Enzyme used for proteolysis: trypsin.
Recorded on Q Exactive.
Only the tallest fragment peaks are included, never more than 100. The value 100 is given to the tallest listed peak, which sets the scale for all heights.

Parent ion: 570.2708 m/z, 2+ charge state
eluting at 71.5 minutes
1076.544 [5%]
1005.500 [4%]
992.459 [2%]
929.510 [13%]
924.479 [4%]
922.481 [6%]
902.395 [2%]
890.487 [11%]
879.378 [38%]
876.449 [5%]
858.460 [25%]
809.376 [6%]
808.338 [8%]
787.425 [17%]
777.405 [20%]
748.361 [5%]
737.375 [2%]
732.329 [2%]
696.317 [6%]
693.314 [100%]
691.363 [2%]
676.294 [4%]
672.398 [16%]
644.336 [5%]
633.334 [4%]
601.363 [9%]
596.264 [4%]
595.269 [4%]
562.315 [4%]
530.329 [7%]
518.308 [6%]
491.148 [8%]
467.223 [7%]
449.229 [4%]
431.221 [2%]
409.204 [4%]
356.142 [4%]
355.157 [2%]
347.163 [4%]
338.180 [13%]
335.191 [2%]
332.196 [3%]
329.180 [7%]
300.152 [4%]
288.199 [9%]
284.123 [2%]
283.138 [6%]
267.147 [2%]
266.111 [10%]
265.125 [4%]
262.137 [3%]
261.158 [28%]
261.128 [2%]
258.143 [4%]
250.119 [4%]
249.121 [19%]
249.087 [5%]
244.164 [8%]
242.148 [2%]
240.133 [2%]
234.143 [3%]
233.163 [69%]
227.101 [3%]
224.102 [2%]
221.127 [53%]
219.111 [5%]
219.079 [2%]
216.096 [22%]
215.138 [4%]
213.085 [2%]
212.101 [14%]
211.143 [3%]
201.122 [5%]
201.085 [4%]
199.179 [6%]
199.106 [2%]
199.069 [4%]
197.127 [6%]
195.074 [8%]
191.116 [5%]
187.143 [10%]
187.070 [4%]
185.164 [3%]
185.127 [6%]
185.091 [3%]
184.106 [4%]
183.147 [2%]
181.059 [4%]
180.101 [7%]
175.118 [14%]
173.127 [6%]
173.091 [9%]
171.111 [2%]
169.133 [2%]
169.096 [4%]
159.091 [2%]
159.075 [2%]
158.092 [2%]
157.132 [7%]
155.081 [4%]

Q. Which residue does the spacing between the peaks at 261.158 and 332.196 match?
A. The spacing comes out at 71.038. That corresponds to alanine (A), residue mass 71.037.

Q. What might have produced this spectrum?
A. FLADPEEYR
Estimated confidence: 0.99
Also possible: nothing close

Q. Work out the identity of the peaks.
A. 158.09 y1-NH3; 175.12 y1; 233.16 a2; 261.16 b2; 284.12 ADP internal; 300.15 LAD internal; 332.20 b3; 338.18 y2; 347.16 y5 2+; 356.14 PEE internal; 467.22 y3; 596.26 y4; 676.29 y5-NH3; 693.31 y5; 808.34 y6; 879.38 y7; 992.46 y8

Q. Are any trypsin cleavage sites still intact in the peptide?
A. Count: 0.

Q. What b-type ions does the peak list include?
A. b2 and b3.

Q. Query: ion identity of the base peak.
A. m/z 693.314 = y5; the last 5 residues (PEEYR), charge 1+.

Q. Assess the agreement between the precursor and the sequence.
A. By calculation the m/z is 570.2720, which means an error of -2.1 ppm.